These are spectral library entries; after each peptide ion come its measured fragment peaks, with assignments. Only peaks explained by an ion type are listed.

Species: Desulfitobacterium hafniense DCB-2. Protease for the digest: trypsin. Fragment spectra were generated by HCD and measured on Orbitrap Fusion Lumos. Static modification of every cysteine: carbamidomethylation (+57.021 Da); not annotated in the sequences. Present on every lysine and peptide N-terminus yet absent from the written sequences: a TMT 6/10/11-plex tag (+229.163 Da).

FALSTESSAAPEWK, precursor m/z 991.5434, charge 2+
[
m/z 159.09 I 7 [immonium W]
m/z 199.11 I 5 [PE-28 internal]
m/z 227.10 I 10 [PE internal]
m/z 230.17 I 100 [whole tag]
m/z 349.25 I 23 [a1]
m/z 376.28 I 36 [y1]
m/z 377.24 I 53 [b1]
m/z 420.28 I 15 [a2]
m/z 448.28 I 69 [b2]
m/z 533.37 I 9 [a3]
m/z 561.36 I 38 [b3]
m/z 562.36 I 46 [y2]
m/z 620.40 I 4 [a4]
m/z 648.40 I 23 [b4]
m/z 673.39 I 4 [y3-18]
m/z 691.40 I 7 [y3]
m/z 721.45 I 5 [a5]
m/z 731.43 I 8 [b5-18]
m/z 749.45 I 12 [b5]
m/z 788.46 I 94 [y4]
m/z 850.49 I 8 [a6]
m/z 859.49 I 22 [y5]
m/z 860.48 I 7 [b6-18]
m/z 878.49 I 27 [b6]
m/z 930.53 I 9 [y6]
m/z 965.52 I 19 [b7]
m/z 1017.56 I 9 [y7]
m/z 1024.56 I 8 [a8]
m/z 1034.54 I 18 [b8-18]
m/z 1052.55 I 23 [b8]
m/z 1095.60 I 5 [a9]
m/z 1104.60 I 10 [y8]
m/z 1105.58 I 19 [b9-18]
m/z 1123.59 I 22 [b9]
m/z 1176.62 I 4 [b10-18]
m/z 1194.63 I 26 [b10]
m/z 1233.64 I 5 [y9]
m/z 1420.73 I 4 [b12]
m/z 1421.72 I 8 [y11]
]
Confidence in the match: 0.99